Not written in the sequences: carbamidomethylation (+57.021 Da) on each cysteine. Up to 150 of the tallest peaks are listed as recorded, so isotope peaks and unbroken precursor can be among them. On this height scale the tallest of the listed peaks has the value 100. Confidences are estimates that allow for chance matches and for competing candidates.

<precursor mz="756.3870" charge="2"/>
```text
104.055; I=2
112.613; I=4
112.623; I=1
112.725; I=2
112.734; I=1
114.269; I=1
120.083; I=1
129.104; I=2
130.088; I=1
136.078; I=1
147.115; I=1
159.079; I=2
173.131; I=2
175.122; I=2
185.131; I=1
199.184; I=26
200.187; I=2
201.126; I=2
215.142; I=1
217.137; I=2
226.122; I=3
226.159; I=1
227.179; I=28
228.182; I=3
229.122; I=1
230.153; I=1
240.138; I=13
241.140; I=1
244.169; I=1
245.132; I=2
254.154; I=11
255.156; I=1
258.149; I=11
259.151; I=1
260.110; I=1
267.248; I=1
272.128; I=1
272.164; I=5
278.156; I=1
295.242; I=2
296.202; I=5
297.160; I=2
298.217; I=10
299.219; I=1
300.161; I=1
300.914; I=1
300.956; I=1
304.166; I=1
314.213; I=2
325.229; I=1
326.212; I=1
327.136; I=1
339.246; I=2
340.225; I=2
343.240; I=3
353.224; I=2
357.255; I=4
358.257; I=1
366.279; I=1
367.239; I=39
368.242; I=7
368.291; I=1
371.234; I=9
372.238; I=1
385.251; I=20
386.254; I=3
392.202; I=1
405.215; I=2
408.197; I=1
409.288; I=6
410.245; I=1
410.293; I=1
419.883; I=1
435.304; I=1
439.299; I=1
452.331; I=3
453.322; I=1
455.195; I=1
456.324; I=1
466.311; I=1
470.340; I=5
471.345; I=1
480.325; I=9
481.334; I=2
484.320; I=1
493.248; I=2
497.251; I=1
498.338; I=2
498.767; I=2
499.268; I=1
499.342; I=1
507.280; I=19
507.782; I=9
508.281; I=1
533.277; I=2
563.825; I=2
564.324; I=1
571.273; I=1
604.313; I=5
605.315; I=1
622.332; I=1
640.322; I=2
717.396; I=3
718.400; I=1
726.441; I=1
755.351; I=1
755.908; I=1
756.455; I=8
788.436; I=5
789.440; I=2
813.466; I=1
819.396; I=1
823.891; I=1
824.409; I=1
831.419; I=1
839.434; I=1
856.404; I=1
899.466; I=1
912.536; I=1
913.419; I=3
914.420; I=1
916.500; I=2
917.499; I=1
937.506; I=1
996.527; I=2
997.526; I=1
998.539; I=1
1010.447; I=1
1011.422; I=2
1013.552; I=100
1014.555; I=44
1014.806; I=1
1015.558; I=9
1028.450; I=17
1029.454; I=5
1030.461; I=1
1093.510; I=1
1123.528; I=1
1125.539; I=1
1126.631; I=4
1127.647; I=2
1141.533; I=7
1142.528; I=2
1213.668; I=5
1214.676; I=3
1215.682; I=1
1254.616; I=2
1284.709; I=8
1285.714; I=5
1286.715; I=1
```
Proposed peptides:
1. GSILIN[Deamidated]GTDFTNMK (firm, 99%)
Mods: deamidation on N6 | Chemical formula: C65H106N16O23S | Share of listed intensity explained: 17% | Backbone bonds with an ion: 10 of 13 | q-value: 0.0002 | Source protein: Putative hemin import ATP-binding protein HrtA (bceA, A0A1D2KUT7) | Position in protein: 62-75 | Species: Brochothrix thermosphacta | Order not shown by the fragments: G1-I3, T8-D9
Fragment assignments:
imm M 104.055
imm F 120.083
y1-H2O 129.104
y1-NH3 130.088
y1 147.115
a3 230.153
b3-H2O 240.138
b3-H2O 13C 241.140
b3 258.149
b3 13C 259.151
y2 278.156
a4 343.240
b4-H2O 353.224
b4 371.234
b4 13C 372.238
y3 392.202
a5 456.324
b5-H2O 466.311
b5 484.320
y4 493.248
y10++ 571.273
y5 640.322
y7 856.404
y8 913.419
y8 13C 914.420
y9-H2O 1010.447
y9-NH3 1011.422
y9 1028.450
y9 13C 1029.454
y9 13C2 1030.461
y10-H2O 1123.528
y10 1141.533
y10 13C 1142.528
y11 1254.616

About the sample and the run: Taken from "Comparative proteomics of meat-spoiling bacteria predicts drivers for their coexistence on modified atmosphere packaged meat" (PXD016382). The sample: material: bacterial cells; medium: meat simulation medium; time: exponential growth phase. The proteins were cleaved with trypsin. Tandem mass spectra were obtained on Q Exactive HF-X by means of HCD fragmentation.